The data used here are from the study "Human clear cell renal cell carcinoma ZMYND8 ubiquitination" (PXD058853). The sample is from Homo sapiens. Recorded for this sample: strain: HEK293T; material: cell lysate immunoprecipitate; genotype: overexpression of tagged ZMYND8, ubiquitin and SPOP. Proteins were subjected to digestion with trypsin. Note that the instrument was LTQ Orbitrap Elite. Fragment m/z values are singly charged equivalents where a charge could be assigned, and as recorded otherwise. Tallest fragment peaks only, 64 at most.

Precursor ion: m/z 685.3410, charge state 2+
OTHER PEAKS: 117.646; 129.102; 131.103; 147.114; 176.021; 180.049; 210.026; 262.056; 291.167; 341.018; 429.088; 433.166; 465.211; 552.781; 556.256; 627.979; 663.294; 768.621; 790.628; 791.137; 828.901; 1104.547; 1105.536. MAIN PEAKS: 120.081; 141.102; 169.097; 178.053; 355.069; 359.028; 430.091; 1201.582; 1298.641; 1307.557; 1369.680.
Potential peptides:
1. APPPESWNTVSGK (prob. 90%)
Modified residues: none
Elemental formula: C61H92N16O20
Error: +0.0 ppm
Share of listed intensity explained: 53%
Backbone bonds with an ion: 5 of 12
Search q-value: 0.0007
From protein: OTU domain-containing protein 4 (OTUD4, Q01804)
Species: Homo sapiens
Observed mass: 1368.667 Da
Peak identities:
147.11 → y1+
291.17 → y3+
1104.55 → y10+
552.78 → y10++
1201.58 → y11+
1298.64 → y12+
169.10 → b2+
129.10 → y1-H2O+
141.10 → a2+
1369.68 → parent+